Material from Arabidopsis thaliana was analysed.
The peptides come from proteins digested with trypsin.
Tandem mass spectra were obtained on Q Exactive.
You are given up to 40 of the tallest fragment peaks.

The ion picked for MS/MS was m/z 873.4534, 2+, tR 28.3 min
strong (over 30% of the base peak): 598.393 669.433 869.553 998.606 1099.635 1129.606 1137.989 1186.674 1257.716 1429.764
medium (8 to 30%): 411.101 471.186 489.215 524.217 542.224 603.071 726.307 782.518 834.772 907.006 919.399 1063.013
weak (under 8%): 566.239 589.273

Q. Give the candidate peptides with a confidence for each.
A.
#1 ASASGDASTESIAPLQLK [99%]

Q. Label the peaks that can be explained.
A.
m/z 598.39: y5
m/z 669.43: y6 +A
m/z 782.52: y7 +I
m/z 869.55: y8 +S
m/z 998.61: y9 +E
m/z 1099.64: y10 +T
m/z 1186.67: y11 +S
m/z 1257.72: y12 +A
m/z 1429.76: y14 +GD
m/z 471.19: b6-H2O
m/z 542.22: b7-H2O

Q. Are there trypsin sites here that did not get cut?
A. No, none.

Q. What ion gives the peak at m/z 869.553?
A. The signal at m/z 869.553 is annotated y8: the last 8 residues (SIAPLQLK), charge 1+.

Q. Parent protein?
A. Alanine-tRNA ligase, putative (DUF760) (At1g48450, Q9LP80), residues 72 to 89 (other genes whose proteins hold it: 3).